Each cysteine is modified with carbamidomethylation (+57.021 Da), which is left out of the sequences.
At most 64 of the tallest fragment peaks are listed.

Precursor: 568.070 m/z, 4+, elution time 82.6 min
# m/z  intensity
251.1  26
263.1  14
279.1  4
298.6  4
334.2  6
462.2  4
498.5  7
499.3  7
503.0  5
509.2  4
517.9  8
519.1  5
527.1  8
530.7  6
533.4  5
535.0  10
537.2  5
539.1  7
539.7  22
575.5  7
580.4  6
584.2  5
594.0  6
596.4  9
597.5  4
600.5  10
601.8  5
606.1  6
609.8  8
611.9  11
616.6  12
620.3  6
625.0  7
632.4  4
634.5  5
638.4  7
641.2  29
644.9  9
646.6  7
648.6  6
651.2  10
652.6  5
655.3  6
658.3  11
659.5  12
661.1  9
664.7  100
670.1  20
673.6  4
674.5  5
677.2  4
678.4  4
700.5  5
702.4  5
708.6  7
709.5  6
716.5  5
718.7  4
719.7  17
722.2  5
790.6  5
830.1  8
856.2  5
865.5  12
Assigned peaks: y18 3+ at 664.7 | a2 at 251.1 | b18 3+ at 670.1 | b12 2+ at 719.7 | y2 at 263.1 | y16 3+ at 611.9 | b9 2+ at 535.0 | y12 2+ at 651.2 | y5 at 575.5 | y3 at 334.2 | y6 at 674.5 | y4 at 462.2 | b2 at 279.1
Likeliest peptide: DYASKFEKVQLKSAVLKAPF, very strong, 99%
Chemical formula: C107H169N25O29 | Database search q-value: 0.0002 | Protein: Histidinol dehydrogenase (his2, Q9P777) | Location: 56-75 | Observed mass: 2268.251 Da | Stretches of unproven order: D1-Y2, A3-S4, K5-K8, Q10-K12, S13-A14, P19-F20

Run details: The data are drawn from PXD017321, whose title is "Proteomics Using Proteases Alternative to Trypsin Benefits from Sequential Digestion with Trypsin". Sample origin: Schizosaccharomyces pombe OY26. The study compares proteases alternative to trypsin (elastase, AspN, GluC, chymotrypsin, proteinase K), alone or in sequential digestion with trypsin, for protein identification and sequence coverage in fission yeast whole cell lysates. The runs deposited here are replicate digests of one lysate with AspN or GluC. The peptides come from proteins digested with Asp-N. Recorded with CID fragmentation (instrument: LTQ Orbitrap Elite). Fragment masses are of low resolution, good to about 0.5 m/z.